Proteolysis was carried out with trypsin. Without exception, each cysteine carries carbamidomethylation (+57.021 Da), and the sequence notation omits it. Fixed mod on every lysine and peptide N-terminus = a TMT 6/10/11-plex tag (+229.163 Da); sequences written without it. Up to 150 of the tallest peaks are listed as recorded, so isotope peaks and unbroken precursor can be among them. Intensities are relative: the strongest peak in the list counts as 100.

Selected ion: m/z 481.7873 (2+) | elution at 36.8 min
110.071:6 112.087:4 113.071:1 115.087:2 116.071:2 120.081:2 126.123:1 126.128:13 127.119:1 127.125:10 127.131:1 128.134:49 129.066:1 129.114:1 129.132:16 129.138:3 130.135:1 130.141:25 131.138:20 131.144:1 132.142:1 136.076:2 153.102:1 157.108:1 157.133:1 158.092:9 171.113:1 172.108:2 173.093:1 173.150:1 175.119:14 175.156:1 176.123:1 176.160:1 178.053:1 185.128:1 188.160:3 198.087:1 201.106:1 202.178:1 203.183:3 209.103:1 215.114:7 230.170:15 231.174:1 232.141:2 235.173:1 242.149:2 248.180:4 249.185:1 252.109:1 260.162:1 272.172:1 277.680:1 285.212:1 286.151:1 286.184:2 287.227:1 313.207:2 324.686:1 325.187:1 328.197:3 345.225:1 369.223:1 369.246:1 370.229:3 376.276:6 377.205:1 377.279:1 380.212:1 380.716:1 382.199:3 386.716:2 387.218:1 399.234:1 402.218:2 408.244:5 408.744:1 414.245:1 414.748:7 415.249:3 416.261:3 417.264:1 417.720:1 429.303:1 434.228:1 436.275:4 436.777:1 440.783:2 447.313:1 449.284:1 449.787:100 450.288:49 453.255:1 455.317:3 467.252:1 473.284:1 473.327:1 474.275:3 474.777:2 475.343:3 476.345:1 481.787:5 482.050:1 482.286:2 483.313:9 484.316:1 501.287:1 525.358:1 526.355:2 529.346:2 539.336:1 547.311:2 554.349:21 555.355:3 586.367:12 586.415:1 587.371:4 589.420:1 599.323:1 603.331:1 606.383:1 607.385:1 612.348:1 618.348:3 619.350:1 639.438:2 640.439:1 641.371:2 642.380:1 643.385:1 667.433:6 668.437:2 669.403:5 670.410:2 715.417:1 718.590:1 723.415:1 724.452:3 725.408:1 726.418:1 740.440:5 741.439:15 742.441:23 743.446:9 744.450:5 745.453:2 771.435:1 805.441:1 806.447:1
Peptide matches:
* M[+15.9949]GLALGR - 0.99
PTMs: oxidation on M1
Calculated monoisotopic mass: 961.5582 Da
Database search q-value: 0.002
Measured neutral mass: 961.560 Da
Residues whose order the peaks leave open: none
Identified fragments: immonium R-NH3 112.087, tag reporter 126.123, tag reporter 126.128, tag reporter 127.119, tag reporter 127.125, tag reporter 127.131, tag reporter 128.134, immonium R 129.114, tag reporter 129.132, tag reporter 129.138, tag reporter 130.135, tag reporter 130.141, tag reporter 131.138, tag reporter 131.144, tag reporter isotope 132.142, y1-H2O 157.108, y1-NH3 158.092, y1 175.119, y1 isotope 176.123, y2-NH3 215.114, intact tag 230.170, intact tag isotope 231.174, y2 232.141, y3-NH3 328.197, y3 345.225, b2-CH4SO 370.229, b1 377.205, y4-NH3 399.234, y4 416.261, y4 isotope 417.264, b2 434.228, precursor-CH4SO^2+ 449.787, precursor-CH4SO^2+ isotope 450.288, precursor^2+ 481.787, precursor^2+ isotope 482.286, b3-CH4SO 483.313, b3-CH4SO isotope 484.316, y5 529.346, b3 547.311, b4-CH4SO 554.349, b4-CH4SO isotope 555.355, y6 586.367, y6 isotope 587.371, b4 618.348, b4 isotope 619.350, b5-CH4SO 667.433, b5-CH4SO isotope 668.437, b6-CH4SO 724.452